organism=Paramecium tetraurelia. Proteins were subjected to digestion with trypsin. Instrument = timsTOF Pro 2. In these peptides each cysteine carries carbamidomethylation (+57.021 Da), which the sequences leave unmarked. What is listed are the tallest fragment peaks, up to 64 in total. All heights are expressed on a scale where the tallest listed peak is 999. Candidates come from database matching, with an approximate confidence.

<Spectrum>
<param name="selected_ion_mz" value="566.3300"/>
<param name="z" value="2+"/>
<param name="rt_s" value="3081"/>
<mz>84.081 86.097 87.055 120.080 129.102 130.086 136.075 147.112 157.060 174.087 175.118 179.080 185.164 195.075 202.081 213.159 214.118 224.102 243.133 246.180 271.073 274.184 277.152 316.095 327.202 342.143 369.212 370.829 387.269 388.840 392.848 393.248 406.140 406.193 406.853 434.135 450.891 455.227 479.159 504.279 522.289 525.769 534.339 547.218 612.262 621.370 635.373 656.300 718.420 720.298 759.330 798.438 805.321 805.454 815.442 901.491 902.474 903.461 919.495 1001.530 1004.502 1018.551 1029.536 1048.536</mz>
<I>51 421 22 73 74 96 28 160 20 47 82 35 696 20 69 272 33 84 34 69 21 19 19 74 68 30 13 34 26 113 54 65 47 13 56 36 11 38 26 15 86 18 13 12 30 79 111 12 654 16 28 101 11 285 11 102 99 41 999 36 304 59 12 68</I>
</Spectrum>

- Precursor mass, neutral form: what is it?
  In daltons, 1130.645, from (m/z − 1.00728) × 2.

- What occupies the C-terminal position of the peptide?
  Residue: arginine (R).

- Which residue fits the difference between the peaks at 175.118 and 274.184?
  It works out to 99.066, which fits valine (V) (residue mass 99.068).

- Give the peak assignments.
  * 919.495 = y8
* 185.164 = a2
* 718.420 = y6
* 86.097 = immonium L/I
* 805.454 = y7
* 213.159 = b2
* 901.491 = y8-H2O
* 902.474 = y8-NH3
* 175.118 = y1
* 621.370 = y5
* 120.080 = immonium F
* 202.081 = int. NS
* 327.202 = b3
* 174.087 = int. NS-CO
* 1001.530 = y9-NH3
* 214.118 = int. VN
* 387.269 = y3
* 87.055 = immonium N
* 274.184 = y2
* 534.339 = y4

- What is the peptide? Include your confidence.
  LVNSPSFLVR
How sure: 99%

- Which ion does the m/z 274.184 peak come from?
  The signal at m/z 274.184 is annotated y2: the last 2 residues (VR), charge 1+.

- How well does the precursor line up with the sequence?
  Error +0.6 ppm vs. calculated m/z 566.3297.

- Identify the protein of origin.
  Small ribosomal subunit protein uS4 (GSPATT00000232001, Q6BFU7), residues 140 to 149 (not unique: other genes encoding it, 1).